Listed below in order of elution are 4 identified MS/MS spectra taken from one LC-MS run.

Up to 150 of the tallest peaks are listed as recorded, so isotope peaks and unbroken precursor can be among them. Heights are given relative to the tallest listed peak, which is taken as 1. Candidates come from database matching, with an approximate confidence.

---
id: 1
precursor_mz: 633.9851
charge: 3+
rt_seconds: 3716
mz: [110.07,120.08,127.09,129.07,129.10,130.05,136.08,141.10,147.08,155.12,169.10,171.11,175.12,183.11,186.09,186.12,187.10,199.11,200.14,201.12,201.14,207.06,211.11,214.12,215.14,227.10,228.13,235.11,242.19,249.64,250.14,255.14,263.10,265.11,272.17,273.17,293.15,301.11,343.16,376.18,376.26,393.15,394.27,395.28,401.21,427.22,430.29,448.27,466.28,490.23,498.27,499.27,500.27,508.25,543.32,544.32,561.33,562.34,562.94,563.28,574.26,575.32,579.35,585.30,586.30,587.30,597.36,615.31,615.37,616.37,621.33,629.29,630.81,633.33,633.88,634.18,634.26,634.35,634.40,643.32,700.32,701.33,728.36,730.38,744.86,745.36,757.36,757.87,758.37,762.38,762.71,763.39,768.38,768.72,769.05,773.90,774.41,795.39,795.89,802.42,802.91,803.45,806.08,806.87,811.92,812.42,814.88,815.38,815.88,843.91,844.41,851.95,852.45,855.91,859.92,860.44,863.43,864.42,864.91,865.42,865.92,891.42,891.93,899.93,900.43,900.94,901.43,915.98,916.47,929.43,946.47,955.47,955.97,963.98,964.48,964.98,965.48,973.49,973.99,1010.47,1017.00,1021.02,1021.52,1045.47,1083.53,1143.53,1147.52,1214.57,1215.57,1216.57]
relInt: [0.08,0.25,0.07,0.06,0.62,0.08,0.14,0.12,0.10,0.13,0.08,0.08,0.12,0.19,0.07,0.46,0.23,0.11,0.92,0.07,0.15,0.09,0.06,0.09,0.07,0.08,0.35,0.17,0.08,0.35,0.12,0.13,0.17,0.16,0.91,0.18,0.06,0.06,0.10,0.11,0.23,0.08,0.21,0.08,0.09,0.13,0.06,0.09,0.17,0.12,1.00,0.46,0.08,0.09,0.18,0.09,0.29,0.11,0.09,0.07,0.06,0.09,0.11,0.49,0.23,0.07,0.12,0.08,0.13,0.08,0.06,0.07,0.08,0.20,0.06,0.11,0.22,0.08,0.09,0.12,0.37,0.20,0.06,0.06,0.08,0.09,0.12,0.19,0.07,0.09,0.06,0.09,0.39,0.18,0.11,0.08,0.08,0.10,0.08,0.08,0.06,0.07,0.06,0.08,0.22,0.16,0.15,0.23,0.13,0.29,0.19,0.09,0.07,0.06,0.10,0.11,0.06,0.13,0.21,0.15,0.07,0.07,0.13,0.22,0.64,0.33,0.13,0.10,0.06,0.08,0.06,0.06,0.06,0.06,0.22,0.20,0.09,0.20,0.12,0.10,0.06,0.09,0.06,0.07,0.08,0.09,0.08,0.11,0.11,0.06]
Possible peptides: {"NVPTIDIHM[+15.9949]NQIGFER": "90%"}
Theoretical neutral mass: 1898.9309 Da
Precursor mass error: +1.4 ppm
Bonds covered: 10 of 15
Fragment annotation: 186.12 a2 | 843.91 y14^2+ | 120.08 immonium F | 811.92 y14-64^2+ | 844.41 y14^2+ M+1 | 812.42 y14-64^2+ M+1 | 175.12 y1 | 795.39 y13^2+ | 1010.47 y8 | 214.12 b2 | 508.25 y4 | 562.94 y14^3+ | 763.39 y13-64^2+ | 745.36 y12^2+ M+1 | 795.89 y13^2+ M+1 | 110.07 immonium H | 1083.53 y9-64 | 1147.52 y9 | 744.86 y12^2+ | 630.81 y10^2+ | 563.28 y14^3+ M+1 | 621.33 y5 | 574.26 y9^2+ | 863.43 y7 | 946.47 y8-64
Likely co-fragmented peptide: NLDFLKAVDTNRASVGQDSPEPR, 4+, precursor 633.07. Ions: 228.13 b2 | 272.17 y2 | 343.16 b3 | 401.21 y3 | 490.23 b4 | 498.27 y4 | 585.30 y5 | 700.32 y6

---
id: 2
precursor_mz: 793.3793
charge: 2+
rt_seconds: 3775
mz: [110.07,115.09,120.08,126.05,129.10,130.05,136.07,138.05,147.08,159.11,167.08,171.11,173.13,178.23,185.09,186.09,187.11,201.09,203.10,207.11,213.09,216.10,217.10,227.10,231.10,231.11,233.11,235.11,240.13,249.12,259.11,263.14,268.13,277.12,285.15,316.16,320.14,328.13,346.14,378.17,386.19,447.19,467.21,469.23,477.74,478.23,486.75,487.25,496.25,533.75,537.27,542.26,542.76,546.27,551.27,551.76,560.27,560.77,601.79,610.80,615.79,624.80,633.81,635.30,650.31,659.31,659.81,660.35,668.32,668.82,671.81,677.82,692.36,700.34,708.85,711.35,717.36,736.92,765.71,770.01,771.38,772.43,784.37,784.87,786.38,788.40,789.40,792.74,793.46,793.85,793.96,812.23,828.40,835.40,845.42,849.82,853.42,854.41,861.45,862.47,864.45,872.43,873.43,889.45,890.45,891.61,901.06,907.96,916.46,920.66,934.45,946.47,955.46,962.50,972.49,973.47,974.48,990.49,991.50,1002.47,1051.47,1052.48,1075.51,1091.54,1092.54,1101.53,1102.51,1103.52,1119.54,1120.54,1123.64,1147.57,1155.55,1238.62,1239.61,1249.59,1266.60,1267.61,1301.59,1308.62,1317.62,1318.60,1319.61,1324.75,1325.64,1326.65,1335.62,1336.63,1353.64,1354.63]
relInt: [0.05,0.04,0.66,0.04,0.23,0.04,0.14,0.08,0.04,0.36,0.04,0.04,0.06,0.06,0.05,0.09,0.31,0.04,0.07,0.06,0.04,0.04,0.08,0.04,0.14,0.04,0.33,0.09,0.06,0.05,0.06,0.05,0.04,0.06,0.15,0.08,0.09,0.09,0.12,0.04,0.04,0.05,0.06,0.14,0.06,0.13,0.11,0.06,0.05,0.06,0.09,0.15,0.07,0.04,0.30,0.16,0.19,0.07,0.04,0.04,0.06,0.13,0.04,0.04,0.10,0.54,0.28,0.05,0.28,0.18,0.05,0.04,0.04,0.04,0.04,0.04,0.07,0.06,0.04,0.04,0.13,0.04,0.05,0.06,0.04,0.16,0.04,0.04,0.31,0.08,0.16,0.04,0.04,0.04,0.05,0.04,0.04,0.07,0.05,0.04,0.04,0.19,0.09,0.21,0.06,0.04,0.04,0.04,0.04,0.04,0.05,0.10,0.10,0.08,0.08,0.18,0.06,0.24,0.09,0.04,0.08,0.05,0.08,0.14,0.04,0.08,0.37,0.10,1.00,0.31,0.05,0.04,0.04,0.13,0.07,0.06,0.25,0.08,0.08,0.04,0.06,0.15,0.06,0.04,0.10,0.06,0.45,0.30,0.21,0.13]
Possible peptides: {"QGVFREATTEFSVD": "99%"}
Theoretical neutral mass: 1584.7420 Da
Precursor mass error: +1.3 ppm
Bonds covered: 9 of 13
Fragment annotation: 1119.54 b10 | 120.08 immonium F | 1335.62 b12-18 | 1102.51 b10-17 | 159.11 int SV-28 | 233.11 y2 | 1120.54 b10 M+1 | 187.11 int SV | 551.27 b10-18^2+ | 1336.63 b12-18 M+1 | 668.32 b12-18^2+ | 1266.60 b11 | 990.49 b9 | 889.45 b8 | 1353.64 b12 | 560.27 b10^2+ | 872.43 b8-17 | 668.82 b12-18^2+ M+1 | 973.47 b9-17 | 551.76 b10-18^2+ M+1 | 788.40 b7 | 285.15 b3 | 1091.54 a10 | 231.10 int TE | 771.38 b7-17 | 1354.63 b12 M+1 | 624.80 b11-18^2+ | 486.75 b9-18^2+ | 1103.52 b10-17 M+1 | 1325.64 a12 | 991.50 b9 M+1 | 186.09 b2 | 235.11 int FS | 873.43 b8-17 M+1 | 320.14 y3 | 217.10 int FS-18 | 962.50 a9 | 1101.53 b10-18 | 1267.61 b11 M+1 | 1301.59 y11 | 972.49 b9-18 | 560.77 b10^2+ M+1 | 203.10 int TT | 717.36 b6 | 1249.59 b11-17 | 974.48 b9-17 M+1 | 487.25 b9-18^2+ M+1 | 277.12 int EF | 890.45 b8 M+1 | 1326.65 a12 M+1 | 207.11 int FS-28 | 259.11 int EF-18 | 467.21 y4 | 784.87 p-18^2+ M+1 | 784.37 p-18^2+ | 249.12 int EF-28 | 185.09 int TT-18 | 861.45 a8 | 789.40 b7 M+1 | 386.19 b7-17^2+ | 378.17 int TEF | 633.81 b11^2+ | 268.13 b3-17 | 700.34 b6-17 | 213.09 int TE-18 | 201.09 int EA | 1092.54 a10 M+1

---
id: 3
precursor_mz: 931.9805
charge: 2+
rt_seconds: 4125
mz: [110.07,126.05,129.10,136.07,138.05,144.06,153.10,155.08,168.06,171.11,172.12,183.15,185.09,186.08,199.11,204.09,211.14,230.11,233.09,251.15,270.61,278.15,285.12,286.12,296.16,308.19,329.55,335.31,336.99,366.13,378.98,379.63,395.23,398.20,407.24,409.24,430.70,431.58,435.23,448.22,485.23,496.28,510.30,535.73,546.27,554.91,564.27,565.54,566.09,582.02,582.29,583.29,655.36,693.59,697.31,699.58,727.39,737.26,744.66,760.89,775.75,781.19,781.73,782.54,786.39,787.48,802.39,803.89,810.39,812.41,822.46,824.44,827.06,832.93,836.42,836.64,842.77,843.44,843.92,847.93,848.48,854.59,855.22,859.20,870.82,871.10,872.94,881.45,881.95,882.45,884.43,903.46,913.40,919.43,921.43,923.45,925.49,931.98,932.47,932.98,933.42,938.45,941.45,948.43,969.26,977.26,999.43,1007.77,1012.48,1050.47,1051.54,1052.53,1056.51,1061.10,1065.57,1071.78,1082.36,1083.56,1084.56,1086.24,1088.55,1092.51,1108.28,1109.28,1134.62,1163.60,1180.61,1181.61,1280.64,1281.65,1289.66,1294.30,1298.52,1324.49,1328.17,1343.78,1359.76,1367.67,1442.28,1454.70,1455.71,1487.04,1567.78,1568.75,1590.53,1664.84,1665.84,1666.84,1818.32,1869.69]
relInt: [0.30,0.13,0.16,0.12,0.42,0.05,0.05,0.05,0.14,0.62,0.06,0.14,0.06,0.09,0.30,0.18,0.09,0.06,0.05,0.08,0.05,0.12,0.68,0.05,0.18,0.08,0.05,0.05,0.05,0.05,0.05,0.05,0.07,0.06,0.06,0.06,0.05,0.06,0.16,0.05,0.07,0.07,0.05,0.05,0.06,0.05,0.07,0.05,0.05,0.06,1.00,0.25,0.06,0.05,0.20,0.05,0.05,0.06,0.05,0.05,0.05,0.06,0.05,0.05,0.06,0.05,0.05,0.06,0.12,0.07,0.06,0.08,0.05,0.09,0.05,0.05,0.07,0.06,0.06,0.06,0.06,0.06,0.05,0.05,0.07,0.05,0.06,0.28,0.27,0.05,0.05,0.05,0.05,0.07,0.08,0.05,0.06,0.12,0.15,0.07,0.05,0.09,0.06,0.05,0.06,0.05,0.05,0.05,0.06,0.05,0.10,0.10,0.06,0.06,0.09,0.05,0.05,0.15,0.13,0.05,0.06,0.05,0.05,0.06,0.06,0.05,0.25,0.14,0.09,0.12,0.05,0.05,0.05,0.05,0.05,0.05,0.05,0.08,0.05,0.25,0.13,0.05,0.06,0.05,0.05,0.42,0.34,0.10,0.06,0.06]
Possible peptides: {"TPPLSSTQLQIDPSLHE": "99%"}
Theoretical neutral mass: 1861.9422 Da
Precursor mass error: +2.3 ppm
Bonds covered: 14 of 16
Fragment annotation: 582.29 y5 | 285.12 y2 | 171.11 a2 | 1664.84 y15 | 1665.84 y15 M+1 | 110.07 immonium H | 199.11 b2 | 881.45 y16^2+ | 881.95 y16^2+ M+1 | 583.29 y5 M+1 | 1454.70 y13 | 697.31 y6 | 296.16 b3 | 435.23 int PSLH | 932.47 p^2+ M+1 | 183.15 int PL-28 | 1455.71 y13 M+1 | 278.15 b3-18 | 810.39 y7 | 1281.65 b12 | 931.98 p^2+ | 1051.54 y9 | 1666.84 y15 M+2 | 938.45 y8 | 1280.64 y11 | 832.93 y15^2+ | 211.14 int PL | 251.15 int LH | 1367.67 y12 | 308.19 int PPL | 921.43 y8-17 | 485.23 y4 | 496.28 b5 | 395.23 int PPLS | 812.41 b8 | 564.27 y5-18 | 932.98 p^2+ M+2 | 230.11 int TQ | 872.94 y16-17^2+ | 398.20 y3 | 925.49 b9 | 1567.78 y14 | 185.09 int PS | 172.12 a2 M+1 | 409.24 b4 | 923.45 p-17^2+ | 882.45 y16^2+ M+2 | 286.12 y2 M+1

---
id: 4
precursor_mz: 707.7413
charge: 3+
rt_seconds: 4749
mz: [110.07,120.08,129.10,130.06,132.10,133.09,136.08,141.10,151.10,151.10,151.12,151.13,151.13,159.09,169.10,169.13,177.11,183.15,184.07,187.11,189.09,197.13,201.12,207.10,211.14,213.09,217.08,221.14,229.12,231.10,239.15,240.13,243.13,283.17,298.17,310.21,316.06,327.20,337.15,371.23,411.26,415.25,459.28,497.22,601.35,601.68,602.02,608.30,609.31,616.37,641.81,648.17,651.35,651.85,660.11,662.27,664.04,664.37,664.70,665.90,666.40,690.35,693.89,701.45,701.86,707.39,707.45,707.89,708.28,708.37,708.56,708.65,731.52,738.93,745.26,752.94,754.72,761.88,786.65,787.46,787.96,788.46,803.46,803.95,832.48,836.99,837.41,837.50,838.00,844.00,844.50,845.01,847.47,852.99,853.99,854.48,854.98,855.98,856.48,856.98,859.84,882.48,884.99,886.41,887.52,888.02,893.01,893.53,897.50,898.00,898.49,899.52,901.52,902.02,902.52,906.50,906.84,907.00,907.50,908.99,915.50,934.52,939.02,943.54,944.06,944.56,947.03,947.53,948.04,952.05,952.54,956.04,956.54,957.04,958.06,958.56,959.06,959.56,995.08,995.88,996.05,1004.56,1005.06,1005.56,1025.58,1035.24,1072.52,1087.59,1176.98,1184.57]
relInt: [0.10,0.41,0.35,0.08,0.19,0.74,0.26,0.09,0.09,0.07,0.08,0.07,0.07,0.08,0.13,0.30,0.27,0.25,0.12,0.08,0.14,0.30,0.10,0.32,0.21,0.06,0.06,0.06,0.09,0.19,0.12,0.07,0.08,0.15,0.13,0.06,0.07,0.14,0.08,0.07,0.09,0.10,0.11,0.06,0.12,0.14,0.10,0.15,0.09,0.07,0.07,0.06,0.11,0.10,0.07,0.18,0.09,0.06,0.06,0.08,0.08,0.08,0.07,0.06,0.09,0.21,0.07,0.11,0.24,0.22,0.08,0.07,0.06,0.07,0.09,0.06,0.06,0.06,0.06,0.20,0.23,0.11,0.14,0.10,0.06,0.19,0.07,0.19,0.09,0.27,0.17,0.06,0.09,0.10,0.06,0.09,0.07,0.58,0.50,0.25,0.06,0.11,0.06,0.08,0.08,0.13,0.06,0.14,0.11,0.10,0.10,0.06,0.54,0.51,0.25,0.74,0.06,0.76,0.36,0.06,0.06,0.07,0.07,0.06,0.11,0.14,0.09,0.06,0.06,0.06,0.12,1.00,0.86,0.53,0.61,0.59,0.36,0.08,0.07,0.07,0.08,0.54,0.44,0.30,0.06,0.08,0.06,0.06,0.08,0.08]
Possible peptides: {"LPVTPPRLVAPRFLEVETS": "90%"}
Theoretical neutral mass: 2120.1994 Da
Precursor mass error: +1.3 ppm
Bonds covered: 7 of 18
Fragment annotation: 956.04 y17^2+ | 956.54 y17^2+ M+1 | 907.00 y16^2+ M+1 | 906.50 y16^2+ | 958.06 b17^2+ | 958.56 b17^2+ M+1 | 855.98 y15^2+ | 1004.56 y18^2+ | 957.04 y17^2+ M+2 | 856.48 y15^2+ M+1 | 1005.06 y18^2+ M+1 | 120.08 immonium F | 959.06 b17^2+ M+2 | 907.50 y16^2+ M+2 | 207.10 y2 | 1005.56 y18^2+ M+2 | 844.00 b15^2+ | 856.98 y15^2+ M+2 | 183.15 a2 | 211.14 b2 | 844.50 b15^2+ M+1 | 189.09 y2-18 | 893.53 b16^2+ | 298.17 int PVT | 897.50 y16-18^2+ | 898.00 y16-18^2+ M+1 | 947.03 y17-18^2+ | 847.47 y15-17^2+ | 411.26 b4 | 996.05 y18-17^2+ | 959.56 b17^2+ M+3 | 845.01 b15^2+ M+2 | 310.21 b3 | 947.53 y17-18^2+ M+1

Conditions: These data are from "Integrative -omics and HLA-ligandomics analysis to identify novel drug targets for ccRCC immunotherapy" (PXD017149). Sample from Homo sapiens. Conditions of this sample: material: tumor tissue; clinical group: clear cell renal cell carcinoma; extract: HLA class II peptides (Tü39 and L243 immunoprecipitation). Digestion: none; peptides measured without protease treatment. Fragmentation was carried out by HCD, with LTQ Orbitrap as the instrument.